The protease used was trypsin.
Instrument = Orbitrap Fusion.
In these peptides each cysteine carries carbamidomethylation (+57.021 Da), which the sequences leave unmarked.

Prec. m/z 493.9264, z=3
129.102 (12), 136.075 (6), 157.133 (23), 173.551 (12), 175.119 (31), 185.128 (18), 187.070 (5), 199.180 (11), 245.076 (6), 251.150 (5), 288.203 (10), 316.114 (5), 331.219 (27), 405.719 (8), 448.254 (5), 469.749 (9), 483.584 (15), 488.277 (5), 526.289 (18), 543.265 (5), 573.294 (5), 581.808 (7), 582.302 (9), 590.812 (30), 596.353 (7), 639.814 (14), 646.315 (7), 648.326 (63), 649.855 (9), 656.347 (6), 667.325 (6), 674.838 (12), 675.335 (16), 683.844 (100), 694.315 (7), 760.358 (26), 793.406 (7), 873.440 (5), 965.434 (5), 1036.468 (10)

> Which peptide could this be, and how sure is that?
IADELQHINDRR
Confidence in the match: very strong

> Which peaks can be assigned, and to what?
a2+ at 157.133; y1+ at 175.119; b2+ at 185.128; int AD at 187.070; int DE at 245.076; int HI at 251.150; int ADE at 316.114; y2+ at 331.219; y6++ at 405.719; y7++ at 469.749; y8++ at 526.289; y4-NH3+ at 543.265; y9-H2O++ at 581.808; y9-NH3++ at 582.302; y9++ at 590.812; y10-NH3++ at 639.814; y10++ at 648.326; y5-NH3+ at 656.347; y11-H2O++ at 674.838; y11-NH3++ at 675.335; y11++ at 683.844; y6-NH3+ at 793.406